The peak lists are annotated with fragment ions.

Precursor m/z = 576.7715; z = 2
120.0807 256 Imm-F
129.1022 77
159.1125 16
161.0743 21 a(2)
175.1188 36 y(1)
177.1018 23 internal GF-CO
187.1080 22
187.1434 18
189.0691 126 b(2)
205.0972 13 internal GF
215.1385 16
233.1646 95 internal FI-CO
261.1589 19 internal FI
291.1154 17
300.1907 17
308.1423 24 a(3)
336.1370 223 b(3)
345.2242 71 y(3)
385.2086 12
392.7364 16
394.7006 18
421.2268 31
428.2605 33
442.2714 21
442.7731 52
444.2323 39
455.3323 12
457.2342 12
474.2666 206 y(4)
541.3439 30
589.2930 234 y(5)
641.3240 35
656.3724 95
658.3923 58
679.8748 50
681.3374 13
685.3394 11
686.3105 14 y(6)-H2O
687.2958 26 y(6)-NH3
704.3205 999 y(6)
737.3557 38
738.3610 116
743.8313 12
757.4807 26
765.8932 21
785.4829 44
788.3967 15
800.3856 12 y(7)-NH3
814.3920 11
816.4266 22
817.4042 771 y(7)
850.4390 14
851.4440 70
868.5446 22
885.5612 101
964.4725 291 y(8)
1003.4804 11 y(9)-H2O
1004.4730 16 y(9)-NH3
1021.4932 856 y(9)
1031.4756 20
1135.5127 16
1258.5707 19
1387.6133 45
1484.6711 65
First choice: MGFIDDEGLR
Probability: 0.99
PTMs: none
Formula: C49H77N13O17S
Theoretical neutral mass: 1151.5281 Da
Share of listed intensity explained: 76%
Precursor neutral mass: 1151.528 Da
Order not fixed by the main ion series: G8-L9

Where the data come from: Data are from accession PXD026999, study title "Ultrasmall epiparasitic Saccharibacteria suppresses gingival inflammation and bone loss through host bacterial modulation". The sample analysed here came from Schaalia odontolytica. Sample conditions: material: cell wall; medium: brain heart infusion (BHI) broth; time: 24 h growth; extract: mutanolysin-released cell wall proteins. The protein sample was treated with trypsin for digestion. Acquisition instrument: Orbitrap Fusion.